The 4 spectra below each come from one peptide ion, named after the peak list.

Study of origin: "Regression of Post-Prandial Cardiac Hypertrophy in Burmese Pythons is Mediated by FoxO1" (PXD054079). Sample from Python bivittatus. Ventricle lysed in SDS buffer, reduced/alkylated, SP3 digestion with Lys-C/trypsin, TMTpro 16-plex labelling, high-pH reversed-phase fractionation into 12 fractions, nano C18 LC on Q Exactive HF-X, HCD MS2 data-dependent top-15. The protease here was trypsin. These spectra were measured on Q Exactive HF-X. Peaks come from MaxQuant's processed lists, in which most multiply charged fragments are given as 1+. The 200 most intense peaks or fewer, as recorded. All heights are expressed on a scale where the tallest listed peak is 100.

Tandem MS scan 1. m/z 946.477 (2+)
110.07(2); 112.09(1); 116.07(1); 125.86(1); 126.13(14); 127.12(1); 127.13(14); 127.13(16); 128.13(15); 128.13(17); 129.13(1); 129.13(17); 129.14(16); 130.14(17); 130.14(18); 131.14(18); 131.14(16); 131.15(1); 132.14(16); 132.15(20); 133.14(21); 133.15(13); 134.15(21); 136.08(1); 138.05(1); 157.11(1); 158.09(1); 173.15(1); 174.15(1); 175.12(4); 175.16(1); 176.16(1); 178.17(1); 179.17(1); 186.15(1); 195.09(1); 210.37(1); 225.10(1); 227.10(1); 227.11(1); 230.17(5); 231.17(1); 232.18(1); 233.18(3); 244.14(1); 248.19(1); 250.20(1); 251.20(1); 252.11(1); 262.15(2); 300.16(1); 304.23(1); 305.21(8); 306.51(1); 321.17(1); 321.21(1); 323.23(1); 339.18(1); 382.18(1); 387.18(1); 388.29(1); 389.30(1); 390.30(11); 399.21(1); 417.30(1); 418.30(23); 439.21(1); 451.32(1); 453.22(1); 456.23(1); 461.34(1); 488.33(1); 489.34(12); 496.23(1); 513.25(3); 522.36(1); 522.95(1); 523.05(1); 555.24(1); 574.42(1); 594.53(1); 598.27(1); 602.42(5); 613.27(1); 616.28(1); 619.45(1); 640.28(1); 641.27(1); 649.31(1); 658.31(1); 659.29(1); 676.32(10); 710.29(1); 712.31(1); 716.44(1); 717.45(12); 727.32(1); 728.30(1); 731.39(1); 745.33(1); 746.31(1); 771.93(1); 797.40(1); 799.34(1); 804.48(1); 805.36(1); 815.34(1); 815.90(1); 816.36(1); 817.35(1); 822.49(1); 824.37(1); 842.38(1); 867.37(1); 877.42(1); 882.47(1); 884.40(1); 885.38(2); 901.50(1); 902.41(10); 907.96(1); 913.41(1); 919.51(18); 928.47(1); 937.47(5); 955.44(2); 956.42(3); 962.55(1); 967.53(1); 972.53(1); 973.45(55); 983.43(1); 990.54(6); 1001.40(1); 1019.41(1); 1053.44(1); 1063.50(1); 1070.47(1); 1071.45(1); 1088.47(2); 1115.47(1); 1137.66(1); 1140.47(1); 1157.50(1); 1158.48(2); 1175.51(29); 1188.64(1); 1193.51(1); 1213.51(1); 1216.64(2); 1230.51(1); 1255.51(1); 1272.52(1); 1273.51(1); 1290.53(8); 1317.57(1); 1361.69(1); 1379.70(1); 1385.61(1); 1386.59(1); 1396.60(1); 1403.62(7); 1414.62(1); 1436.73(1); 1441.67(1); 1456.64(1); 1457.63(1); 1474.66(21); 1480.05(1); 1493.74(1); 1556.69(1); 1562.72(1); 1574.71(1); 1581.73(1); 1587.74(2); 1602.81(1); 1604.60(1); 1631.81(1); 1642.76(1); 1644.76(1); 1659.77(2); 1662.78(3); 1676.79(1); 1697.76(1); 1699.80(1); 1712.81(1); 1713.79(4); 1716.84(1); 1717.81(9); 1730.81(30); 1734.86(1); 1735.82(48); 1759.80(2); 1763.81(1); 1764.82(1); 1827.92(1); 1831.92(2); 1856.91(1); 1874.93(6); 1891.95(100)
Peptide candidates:
  [TMTpro]-IALDSDAPEYGGHSR [very high, 99%]
Mods: a TMTpro tag on the N-terminus
Elemental formula: C75[13C]7H127N21[15N]2O28
Bond coverage: 14 of 14
Species: Python bivittatus
Precursor neutral mass: 1890.939 Da
Annotated peaks: 1891.95 [parent] | 973.45 [y9] | 1175.51 [y11] | 418.30 [b1] | 134.15 [reporter ion] | 1474.66 [y14] | 133.14 [reporter ion] | 132.15 [reporter ion] | 130.14 [reporter ion] | 131.14 [reporter ion] | 919.51 [b6] | 130.14 [reporter ion] | 128.13 [reporter ion] | 129.13 [reporter ion] | 132.14 [reporter ion] | 127.13 [reporter ion] | 129.14 [reporter ion] | 131.14 [reporter ion] | 128.13 [reporter ion] | 126.13 [reporter ion] | 127.13 [reporter ion] | 133.15 [reporter ion] | 717.45 [b4] | 489.34 [b2] | 390.30 [a1] | 902.41 [y8] | 676.32 [y6] | 1290.53 [y12] | 305.21 [cleaved tag] | 1403.62 [y13] | 990.54 [b7] | 602.42 [b3] | 937.47 [parent-H2O^2] | 175.12 [y1] | 513.25 [y5] | 956.42 [y9-NH3] | 1088.47 [y10] | 1216.64 [b9] | 110.07 [immonium H] | 955.44 [y9-H2O] | 885.38 [y8-NH3] | 1158.48 [y11-NH3] | 262.15 [y2] | 1273.51 [y12-NH3] | 399.21 [y3] | 804.48 [b5] | 659.29 [y6-NH3] | 496.23 [y5-NH3] | 1157.50 [y11-H2O] | 456.23 [y4] | 1457.63 [y14-NH3] | 1493.74 [b12] | 805.36 [y7] | 1379.70 [b10] | 574.42 [a3] | 382.18 [y3-NH3] | 815.90 [b13^2] | 641.27 [PEYGGH internal] | 1070.47 [y10-H2O] | 1456.64 [y14-H2O] | 962.55 [a7] | 112.09 [immonium R-NH3] | 1071.45 [y10-NH3] | 901.50 [b6-H2O] | 1272.52 [y12-H2O] | 439.21 [y4-NH3] | 227.10 [PE internal] | 195.09 [GH internal] | 1188.64 [a9] | 158.09 [y1-NH3] | 461.34 [a2] | 127.12 [reporter ion] | 157.11 [y1-H2O] | 252.11 [GGH internal] | 972.53 [b7-H2O] | 884.40 [y8-H2O] | 131.15 [reporter ion] | 1436.73 [b11] | 136.08 [immonium Y] | 129.13 [reporter ion] | 1385.61 [y13-H2O] | 225.10 [HS internal] | 658.31 [y6-H2O] | 1361.69 [b10-H2O] | 244.14 [y2-H2O] | 300.16 [ALD internal]

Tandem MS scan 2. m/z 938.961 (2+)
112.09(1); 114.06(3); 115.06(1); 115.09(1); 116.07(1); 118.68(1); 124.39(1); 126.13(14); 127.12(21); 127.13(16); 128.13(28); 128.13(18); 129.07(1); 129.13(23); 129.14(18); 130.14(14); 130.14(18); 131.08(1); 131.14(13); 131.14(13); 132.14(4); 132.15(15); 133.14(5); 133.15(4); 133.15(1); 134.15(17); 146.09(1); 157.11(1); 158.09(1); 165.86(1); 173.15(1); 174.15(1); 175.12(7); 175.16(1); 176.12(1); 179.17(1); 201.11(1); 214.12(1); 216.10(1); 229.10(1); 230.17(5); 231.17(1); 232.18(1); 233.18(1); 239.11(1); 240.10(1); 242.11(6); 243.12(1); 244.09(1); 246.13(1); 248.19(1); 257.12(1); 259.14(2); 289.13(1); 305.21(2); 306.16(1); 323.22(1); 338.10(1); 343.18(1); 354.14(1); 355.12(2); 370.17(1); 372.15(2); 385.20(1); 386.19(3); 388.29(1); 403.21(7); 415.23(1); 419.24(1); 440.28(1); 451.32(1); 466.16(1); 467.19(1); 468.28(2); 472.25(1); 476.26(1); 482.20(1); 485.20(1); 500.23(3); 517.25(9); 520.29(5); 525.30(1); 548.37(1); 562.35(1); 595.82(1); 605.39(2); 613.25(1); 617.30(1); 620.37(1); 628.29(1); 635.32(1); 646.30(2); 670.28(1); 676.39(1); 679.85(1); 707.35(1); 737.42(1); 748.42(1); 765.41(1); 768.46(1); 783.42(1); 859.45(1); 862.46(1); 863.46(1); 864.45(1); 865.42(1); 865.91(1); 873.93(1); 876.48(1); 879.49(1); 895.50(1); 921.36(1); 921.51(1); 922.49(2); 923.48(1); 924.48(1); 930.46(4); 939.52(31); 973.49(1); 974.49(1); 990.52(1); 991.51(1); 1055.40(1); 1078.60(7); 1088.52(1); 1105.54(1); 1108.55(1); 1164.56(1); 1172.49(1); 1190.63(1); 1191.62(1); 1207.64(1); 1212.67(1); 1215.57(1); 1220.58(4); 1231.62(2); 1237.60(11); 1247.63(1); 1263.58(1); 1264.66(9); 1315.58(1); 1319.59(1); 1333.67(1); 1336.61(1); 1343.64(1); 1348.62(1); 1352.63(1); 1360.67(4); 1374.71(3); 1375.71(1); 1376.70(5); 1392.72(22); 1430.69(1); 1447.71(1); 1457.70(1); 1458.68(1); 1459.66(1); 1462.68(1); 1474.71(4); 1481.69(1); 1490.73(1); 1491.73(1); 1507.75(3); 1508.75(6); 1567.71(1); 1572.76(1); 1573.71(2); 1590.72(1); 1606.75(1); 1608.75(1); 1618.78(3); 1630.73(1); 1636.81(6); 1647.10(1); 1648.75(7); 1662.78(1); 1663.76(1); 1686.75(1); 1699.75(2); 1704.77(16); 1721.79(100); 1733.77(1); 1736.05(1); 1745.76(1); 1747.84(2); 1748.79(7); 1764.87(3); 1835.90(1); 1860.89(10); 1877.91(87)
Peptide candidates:
  [Acetyl]-AQQDQGEK[TMTpro]ENPMR [very high, 99%]
Mods: acetylation on the N-terminus and a TMTpro tag on K8
Elemental formula: C70[13C]7H126N22[15N]2O28S
Bond coverage: 12 of 12
Species: Python bivittatus
Precursor neutral mass: 1875.907 Da
Annotated peaks: 128.13 [reporter ion] | 129.13 [reporter ion] | 1392.72 [y9] | 127.12 [reporter ion] | 128.13 [reporter ion] | 130.14 [reporter ion] | 129.14 [reporter ion] | 134.15 [reporter ion] | 127.13 [reporter ion] | 132.15 [reporter ion] | 130.14 [reporter ion] | 126.13 [reporter ion] | 131.14 [reporter ion] | 131.14 [reporter ion] | 1264.66 [y8] | 517.25 [y4] | 403.21 [y3] | 175.12 [y1] | 1078.60 [y6] | 242.11 [b2] | 133.14 [reporter ion] | 132.14 [reporter ion] | 1474.71 [b10] | 133.15 [reporter ion] | 1360.67 [b9] | 386.19 [y3-NH3] | 114.06 [b1] | 1618.78 [y11-NH3] | 1374.71 [y9-H2O] | 500.23 [y4-NH3] | 1507.75 [y10] | 305.21 [cleaved tag] | 372.15 [QQD internal] | 646.30 [y5] | 1231.62 [b8] | 1207.64 [y7] | 1490.73 [y10-NH3] | 485.20 [b4] | 1247.63 [y8-NH3] | 243.12 [b2+i] | 214.12 [a2] | 370.17 [b3] | 1343.64 [b9-NH3] | 157.11 [y1-H2O] | 158.09 [y1-NH3] | 176.12 [y1+i] | 385.20 [y3-H2O] | 748.42 [GEK[TMTpro]E internal] | 670.28 [b6] | 306.16 [y2] | 112.09 [immonium R-NH3] | 289.13 [y2-NH3] | 1375.71 [y9-H2O+i] | 133.15 [reporter ion] | 1491.73 [y10-NH3+i] | 613.25 [b5] | 676.39 [K[TMTpro]EN internal] | 115.06 [b1+i] | 628.29 [y5-H2O] | 467.19 [b4-H2O]

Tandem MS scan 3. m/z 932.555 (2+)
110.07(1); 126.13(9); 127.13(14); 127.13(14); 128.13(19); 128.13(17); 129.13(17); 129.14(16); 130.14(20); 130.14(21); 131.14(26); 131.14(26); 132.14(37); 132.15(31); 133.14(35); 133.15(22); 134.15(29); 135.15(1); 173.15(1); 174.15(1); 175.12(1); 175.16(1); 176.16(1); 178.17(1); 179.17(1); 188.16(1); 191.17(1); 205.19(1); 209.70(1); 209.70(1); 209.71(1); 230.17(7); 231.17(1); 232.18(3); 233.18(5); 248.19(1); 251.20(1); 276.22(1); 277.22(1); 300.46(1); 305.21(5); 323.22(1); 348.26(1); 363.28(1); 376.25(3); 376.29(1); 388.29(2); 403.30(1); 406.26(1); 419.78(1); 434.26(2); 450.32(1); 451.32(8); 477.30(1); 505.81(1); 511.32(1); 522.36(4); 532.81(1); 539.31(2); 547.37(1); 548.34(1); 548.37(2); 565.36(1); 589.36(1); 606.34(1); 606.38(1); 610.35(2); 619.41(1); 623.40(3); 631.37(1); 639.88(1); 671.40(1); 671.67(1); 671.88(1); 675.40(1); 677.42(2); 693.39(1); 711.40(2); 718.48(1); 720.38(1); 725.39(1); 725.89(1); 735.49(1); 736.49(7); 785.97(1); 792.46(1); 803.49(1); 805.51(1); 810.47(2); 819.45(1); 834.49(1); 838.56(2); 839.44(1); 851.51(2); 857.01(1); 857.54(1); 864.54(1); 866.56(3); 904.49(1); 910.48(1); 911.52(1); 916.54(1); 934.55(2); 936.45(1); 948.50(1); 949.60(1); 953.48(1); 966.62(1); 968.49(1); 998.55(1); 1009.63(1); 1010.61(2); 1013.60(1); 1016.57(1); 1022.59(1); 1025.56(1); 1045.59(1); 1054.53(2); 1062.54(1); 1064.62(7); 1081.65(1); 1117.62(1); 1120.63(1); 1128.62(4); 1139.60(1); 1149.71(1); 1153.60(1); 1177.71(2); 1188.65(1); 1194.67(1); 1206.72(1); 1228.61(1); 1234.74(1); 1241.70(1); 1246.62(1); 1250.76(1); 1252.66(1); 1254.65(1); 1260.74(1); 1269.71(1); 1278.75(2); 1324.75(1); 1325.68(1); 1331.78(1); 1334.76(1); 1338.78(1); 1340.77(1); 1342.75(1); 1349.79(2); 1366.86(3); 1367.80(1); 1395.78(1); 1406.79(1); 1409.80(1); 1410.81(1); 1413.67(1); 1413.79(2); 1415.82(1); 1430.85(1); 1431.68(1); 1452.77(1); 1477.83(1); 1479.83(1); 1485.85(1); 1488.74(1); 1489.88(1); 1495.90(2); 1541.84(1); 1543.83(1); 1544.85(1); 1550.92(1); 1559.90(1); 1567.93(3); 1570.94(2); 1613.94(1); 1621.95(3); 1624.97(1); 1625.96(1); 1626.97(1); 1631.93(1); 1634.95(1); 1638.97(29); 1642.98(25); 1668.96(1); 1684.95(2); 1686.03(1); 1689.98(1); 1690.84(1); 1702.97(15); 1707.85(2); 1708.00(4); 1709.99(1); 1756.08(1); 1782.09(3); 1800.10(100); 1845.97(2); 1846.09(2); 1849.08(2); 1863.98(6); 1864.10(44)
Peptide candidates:
  [TMTpro]-EK[TMTpro]M[Oxidation]DLTAK[TMTpro] [high, 90%]
Mods: a TMTpro tag on the N-terminus, a TMTpro tag on K2, oxidation on M3 and a TMTpro tag on K8
Elemental formula: C63[13C]21H145N13[15N]6O24S
Bond coverage: 7 of 7
Species: Python bivittatus
Precursor neutral mass: 1863.095 Da
Annotated peaks: 1864.10 [parent] | 132.14 [reporter ion] | 133.14 [reporter ion] | 132.15 [reporter ion] | 134.15 [reporter ion] | 131.14 [reporter ion] | 131.14 [reporter ion] | 133.15 [reporter ion] | 130.14 [reporter ion] | 130.14 [reporter ion] | 128.13 [reporter ion] | 129.13 [reporter ion] | 128.13 [reporter ion] | 129.14 [reporter ion] | 127.13 [reporter ion] | 127.13 [reporter ion] | 126.13 [reporter ion] | 451.32 [y1] | 736.49 [y4] | 1064.62 [b4-CH4SO] | 305.21 [cleaved tag] | 522.36 [y2] | 1128.62 [b4] | 623.40 [y3] | 866.56 [b2] | 1366.86 [y7-CH4SO] | 434.26 [b1] | 1349.79 [b7-CH4SO] | 1413.79 [b7] | 838.56 [a2] | 1177.71 [b5-CH4SO] | 934.55 [y6-CH4SO] | 851.51 [y5] | 1278.75 [b6-CH4SO] | 1342.75 [b6] | 1430.85 [y7] | 1241.70 [b5] | 949.60 [b3-CH4SO] | 998.55 [y6] | 406.26 [a1] | 834.49 [y5-NH3] | 1013.60 [b3] | 606.38 [y3-NH3] | 1395.78 [b7-H2O] | 718.48 [y4-H2O] | 671.88 [b6^2] | 1324.75 [b6-H2O] | 135.15 [reporter ion]

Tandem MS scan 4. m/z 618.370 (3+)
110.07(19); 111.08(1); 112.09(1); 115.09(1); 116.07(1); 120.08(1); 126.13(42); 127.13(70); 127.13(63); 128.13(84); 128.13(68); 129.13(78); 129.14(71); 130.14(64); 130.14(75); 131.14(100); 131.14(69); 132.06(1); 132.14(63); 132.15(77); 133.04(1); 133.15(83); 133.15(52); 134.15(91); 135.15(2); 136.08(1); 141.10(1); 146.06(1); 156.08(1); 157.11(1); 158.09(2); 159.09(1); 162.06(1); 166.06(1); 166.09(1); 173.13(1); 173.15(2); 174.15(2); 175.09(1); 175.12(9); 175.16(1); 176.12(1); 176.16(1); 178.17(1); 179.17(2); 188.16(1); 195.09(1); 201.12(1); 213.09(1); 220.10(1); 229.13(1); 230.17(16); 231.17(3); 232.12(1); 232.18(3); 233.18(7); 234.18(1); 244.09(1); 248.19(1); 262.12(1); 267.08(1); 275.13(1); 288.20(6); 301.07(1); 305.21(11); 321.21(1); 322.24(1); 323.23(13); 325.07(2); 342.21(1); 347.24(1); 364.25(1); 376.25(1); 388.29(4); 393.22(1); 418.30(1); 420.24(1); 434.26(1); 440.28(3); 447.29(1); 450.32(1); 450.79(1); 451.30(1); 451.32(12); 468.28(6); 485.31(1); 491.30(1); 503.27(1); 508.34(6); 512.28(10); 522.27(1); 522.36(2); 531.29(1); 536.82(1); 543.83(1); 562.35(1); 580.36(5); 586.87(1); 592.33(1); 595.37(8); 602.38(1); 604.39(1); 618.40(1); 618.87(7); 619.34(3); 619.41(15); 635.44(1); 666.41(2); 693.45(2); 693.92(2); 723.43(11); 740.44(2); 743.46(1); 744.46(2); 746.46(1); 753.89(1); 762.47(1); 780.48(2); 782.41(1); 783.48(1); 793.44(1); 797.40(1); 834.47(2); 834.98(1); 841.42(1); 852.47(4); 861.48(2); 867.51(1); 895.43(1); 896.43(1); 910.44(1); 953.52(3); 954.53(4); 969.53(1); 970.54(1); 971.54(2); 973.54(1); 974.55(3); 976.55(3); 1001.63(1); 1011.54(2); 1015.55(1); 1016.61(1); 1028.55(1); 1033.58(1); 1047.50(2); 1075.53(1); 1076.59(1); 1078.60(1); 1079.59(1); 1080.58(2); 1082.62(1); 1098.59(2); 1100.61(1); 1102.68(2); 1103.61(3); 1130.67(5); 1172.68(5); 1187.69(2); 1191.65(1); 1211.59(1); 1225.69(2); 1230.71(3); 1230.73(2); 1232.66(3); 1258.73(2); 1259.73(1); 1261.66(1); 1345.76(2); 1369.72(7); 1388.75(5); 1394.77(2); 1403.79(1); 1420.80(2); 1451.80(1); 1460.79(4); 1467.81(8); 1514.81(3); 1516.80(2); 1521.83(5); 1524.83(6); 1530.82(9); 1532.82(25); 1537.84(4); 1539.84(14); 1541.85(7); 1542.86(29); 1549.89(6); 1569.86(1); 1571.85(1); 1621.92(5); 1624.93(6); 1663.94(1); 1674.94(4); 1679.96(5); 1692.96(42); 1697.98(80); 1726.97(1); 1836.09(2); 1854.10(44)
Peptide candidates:
  [TMTpro]-YK[TMTpro]TEGASGK[TMTpro] [high, 90%]
Mods: a TMTpro tag on the N-terminus, a TMTpro tag on K2 and a TMTpro tag on K9
Elemental formula: C64[13C]21H140N14[15N]6O24
Bond coverage: 8 of 8
Species: Python bivittatus
Precursor neutral mass: 1852.088 Da
Annotated peaks: 131.14 [reporter ion] | 134.15 [reporter ion] | 128.13 [reporter ion] | 133.15 [reporter ion] | 129.13 [reporter ion] | 132.15 [reporter ion] | 130.14 [reporter ion] | 129.14 [reporter ion] | 127.13 [reporter ion] | 131.14 [reporter ion] | 128.13 [reporter ion] | 130.14 [reporter ion] | 132.14 [reporter ion] | 127.13 [reporter ion] | 133.15 [reporter ion] | 126.13 [reporter ion] | 451.32 [y1] | 305.21 [cleaved tag] | 723.43 [y5] | 595.37 [y3] | 468.28 [b1] | 508.34 [y2] | 1130.67 [b4] | 852.47 [y6] | 440.28 [a1] | 953.52 [y7] | 1230.73 [a6] | 666.41 [y4] | 1102.68 [a4] | 1258.73 [b6] | 1345.76 [b7] | 1187.69 [b5] | 834.47 [y6-H2O] | 135.15 [reporter ion] | 136.08 [immonium Y] | 1001.63 [b3] | 450.79 [b2^2] | 1259.73 [b6+i]